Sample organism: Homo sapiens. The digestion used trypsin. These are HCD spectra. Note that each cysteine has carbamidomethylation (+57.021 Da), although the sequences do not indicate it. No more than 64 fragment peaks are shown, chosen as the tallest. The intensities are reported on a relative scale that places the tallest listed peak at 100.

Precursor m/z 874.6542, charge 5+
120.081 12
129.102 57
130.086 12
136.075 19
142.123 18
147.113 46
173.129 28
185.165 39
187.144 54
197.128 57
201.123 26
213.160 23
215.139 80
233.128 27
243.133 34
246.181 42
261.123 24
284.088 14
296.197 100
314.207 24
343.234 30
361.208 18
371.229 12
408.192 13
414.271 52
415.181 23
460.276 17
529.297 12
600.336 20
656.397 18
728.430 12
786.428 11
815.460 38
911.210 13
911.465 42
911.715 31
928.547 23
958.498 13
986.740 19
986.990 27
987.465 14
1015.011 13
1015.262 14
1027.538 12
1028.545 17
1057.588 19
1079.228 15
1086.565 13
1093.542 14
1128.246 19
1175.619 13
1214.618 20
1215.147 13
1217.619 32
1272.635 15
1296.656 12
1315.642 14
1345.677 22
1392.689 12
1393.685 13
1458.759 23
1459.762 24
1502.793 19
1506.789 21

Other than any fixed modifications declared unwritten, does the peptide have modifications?
No modifications to list.

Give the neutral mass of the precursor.
Multiplying (m/z − 1.00728) by 5 gives a neutral mass of 4368.235 Da.

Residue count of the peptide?
It contains 39 residues.

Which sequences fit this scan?
LTVLEGDPYFTGKLQDYTGVEKDEVILQCEISKADAPVK
ID confidence: very likely

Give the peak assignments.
[(296.197, "b(3)-H2O"), (215.139, "b(2)"), (197.128, "b(2)-H2O"), (129.102, "y(1)-H2O"), (187.144, "a(2)"), (414.271, "y(4)"), (147.113, "y(1)"), (246.181, "y(2)"), (185.165, "internal-VL-CO"), (815.460, "y(8)"), (243.133, "internal-LE"), (1217.619, "y(11)"), (343.234, "y(3)"), (173.129, "internal-TV-CO"), (233.128, "internal-PY-CO"), (201.123, "internal-TV"), (314.207, "b(3)"), (261.123, "internal-PY"), (1459.762, "y(13) iso1"), (1458.759, "y(13)"), (415.181, "internal-LEGD"), (213.160, "internal-VL"), (928.547, "y(9)"), (1345.677, "y(12)"), (600.336, "y(6)"), (1057.588, "y(10)"), (136.075, "Imm-Y"), (408.192, "internal-PYF"), (1086.565, "y(19)++"), (529.297, "y(5)"), (130.086, "y(1)-NH3"), (728.430, "y(7)"), (1296.656, "y(23)++"), (120.081, "Imm-F"), (786.428, "y(14)++")]

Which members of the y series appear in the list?
y1, y2, y3, y4, y5, y6, y7, y8, y9, y10, y11, y12, y13, y14, y19 and y23.

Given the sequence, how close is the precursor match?
Error +5.9 ppm vs. calculated m/z 874.6490.

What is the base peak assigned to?
m/z 296.197 is identified as b(3)-H2O, representing the first 3 residues (LTV), charge 1+ after loss of water.